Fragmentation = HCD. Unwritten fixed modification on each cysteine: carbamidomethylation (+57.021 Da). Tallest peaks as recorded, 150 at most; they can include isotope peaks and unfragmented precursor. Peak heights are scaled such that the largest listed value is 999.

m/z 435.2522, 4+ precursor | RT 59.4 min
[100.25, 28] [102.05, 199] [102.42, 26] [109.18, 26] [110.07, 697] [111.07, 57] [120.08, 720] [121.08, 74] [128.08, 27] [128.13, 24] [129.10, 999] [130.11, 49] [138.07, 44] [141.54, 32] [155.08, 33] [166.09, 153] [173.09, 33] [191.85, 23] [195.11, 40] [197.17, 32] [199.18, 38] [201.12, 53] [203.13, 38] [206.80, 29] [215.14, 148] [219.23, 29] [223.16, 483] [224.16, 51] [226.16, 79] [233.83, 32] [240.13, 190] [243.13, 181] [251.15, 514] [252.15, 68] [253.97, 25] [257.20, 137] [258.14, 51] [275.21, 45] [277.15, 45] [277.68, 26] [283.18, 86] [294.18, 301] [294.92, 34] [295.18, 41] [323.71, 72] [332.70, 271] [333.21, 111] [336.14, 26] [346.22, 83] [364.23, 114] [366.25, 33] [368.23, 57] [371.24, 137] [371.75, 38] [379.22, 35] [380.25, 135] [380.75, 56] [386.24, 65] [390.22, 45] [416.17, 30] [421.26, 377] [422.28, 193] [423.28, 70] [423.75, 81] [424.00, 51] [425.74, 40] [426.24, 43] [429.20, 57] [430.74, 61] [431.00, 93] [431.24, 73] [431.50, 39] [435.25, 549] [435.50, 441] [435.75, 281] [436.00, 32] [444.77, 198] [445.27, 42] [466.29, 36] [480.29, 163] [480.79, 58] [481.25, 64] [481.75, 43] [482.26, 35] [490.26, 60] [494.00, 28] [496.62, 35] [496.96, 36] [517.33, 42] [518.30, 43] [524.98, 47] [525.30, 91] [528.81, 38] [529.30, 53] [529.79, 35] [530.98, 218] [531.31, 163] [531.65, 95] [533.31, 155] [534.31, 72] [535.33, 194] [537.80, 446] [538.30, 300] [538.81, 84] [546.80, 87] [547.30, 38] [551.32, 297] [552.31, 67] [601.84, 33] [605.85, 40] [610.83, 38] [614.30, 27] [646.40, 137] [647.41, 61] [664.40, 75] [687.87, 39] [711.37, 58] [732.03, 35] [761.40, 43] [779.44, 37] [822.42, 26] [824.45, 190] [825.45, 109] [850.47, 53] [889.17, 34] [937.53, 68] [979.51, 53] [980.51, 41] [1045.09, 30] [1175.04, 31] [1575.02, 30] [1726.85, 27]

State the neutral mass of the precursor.
1736.980 Da; that is (m/z − 1.00728) times 4.

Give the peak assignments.
166.09: y_1+ +F, 294.18: y_2+ +K, 422.28: y_3+ +K, 551.32: y_4+ +E, 664.40: y_5+ +L, 332.70: y_5++, 779.44: y_6+ +D, 390.22: y_6++, 850.47: y_7+ +A, 425.74: y_7++, 979.51: y_8+ +E, 490.26: y_8++, 546.80: y_9++ +L, 687.87: y_12++ +GPK, 496.62: y_13+++ +L, 251.15: b_2+ +HL, 364.23: b_3+ +L, 421.26: b_4+ +G, 518.30: b_5+ +P, 646.40: b_6+ +K, 323.71: b_6++, 380.25: b_7++ +L, 444.77: b_8++ +E, 480.29: b_9++ +A, 537.80: b_10++ +D, 524.98: b_14+++, 277.15: y_2-NH3+, 203.13: y_3-NH3++, 533.31: y_4-H2O+, 481.25: y_8-H2O++, 601.84: y_10-H2O++, 346.22: b_3-H2O+, 371.24: b_7-H2O++, 529.30: b_10-NH3++, 223.16: a_2+, 430.74: precursor-H2O++++, 431.00: precursor-NH3++++, 435.25: precursor++++, 215.14: internal-LE-CO, 226.16: internal-PK, 240.13: internal-EK-H2O, 243.13: internal-LE, 257.20: internal-KK, 258.14: internal-EK, 283.18: internal-GPK, 368.23: internal-EKK-H2O, 386.24: internal-EKK, 429.20: internal-LEAD, 102.05: imm E, 110.07: imm H, 120.08: imm F, 111.07: imm H isotope, 121.08: imm F isotope, 224.16: a_2+ isotope, 252.15: b_2+ isotope, 295.18: y_2+ isotope, 333.21: y_5++ isotope, 371.75: b_7-H2O++ isotope, 380.75: b_7++ isotope, 426.24: y_7++ isotope, 435.50: precursor++++ isotope, 435.75: precursor++++ 2nd isotope, 436.00: precursor++++ 3rd isotope, 445.27: b_8++ isotope, 481.75: y_8-H2O++ isotope, 482.26: y_8-H2O++ 2nd isotope, 529.79: b_10-NH3++ isotope, 534.31: y_4-H2O+ isotope, 538.30: b_10++ isotope, 538.81: b_10++ 2nd isotope, 547.30: y_9++ isotope, 647.41: b_6+ isotope, 980.51: y_8+ isotope

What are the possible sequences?
HLLGPKLEADLEKKF
Match confidence: 99%

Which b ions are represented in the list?
b2, b3, b4, b5, b6, b7, b8, b9, b10 and b14.